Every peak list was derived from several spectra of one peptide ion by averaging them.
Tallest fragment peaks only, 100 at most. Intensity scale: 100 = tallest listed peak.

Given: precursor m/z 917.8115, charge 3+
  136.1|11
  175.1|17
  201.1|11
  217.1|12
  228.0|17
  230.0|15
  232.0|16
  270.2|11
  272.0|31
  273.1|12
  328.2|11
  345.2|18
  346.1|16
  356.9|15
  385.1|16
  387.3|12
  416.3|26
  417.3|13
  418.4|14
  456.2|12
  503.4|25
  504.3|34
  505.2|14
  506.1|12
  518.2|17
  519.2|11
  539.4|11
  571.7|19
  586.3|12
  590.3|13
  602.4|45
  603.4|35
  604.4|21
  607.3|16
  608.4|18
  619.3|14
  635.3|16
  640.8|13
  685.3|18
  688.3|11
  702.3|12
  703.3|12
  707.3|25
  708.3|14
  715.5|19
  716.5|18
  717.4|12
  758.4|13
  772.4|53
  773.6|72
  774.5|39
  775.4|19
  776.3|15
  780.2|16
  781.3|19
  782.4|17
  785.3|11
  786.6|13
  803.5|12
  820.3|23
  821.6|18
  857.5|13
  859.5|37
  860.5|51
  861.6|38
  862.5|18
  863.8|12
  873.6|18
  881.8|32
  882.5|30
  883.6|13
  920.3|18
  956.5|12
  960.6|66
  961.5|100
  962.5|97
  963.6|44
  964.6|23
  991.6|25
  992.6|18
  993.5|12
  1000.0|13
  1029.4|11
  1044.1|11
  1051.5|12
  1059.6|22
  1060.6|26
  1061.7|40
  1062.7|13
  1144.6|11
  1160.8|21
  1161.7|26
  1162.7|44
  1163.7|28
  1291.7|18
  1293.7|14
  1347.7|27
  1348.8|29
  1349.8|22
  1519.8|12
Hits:
1) VGDYTVAIGN(deam)PFGLGETVTSGIVSALGR - 99%
PTMs: deamidation on N10
Formula: C122H195N31O41
Calculated monoisotopic mass: 2750.4127 Da
Bond coverage: 15 of 27
Interpreted peaks:
* 136.1 = Y immonium
* 175.1 = y1
* 232.0 = y2
* 272.0 = b3
* 328.2 = y3-NH3
* 345.2 = y3
* 416.3 = y4
* 503.4 = y5
* 518.2 = b5-H2O
* 602.4 = y6
* 635.3 = b6
* 715.5 = y7
* 772.4 = y8
* 859.5 = y9
* 960.6 = y10
* 991.6 = b10
* 992.6 = b10 iso1
* 1059.6 = y11
* 1060.6 = a11
* 1160.8 = y12

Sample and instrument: Sample species: Escherichia coli. Which fragmentation method? HCD. The fragment scans are low resolution (about ±0.5 m/z).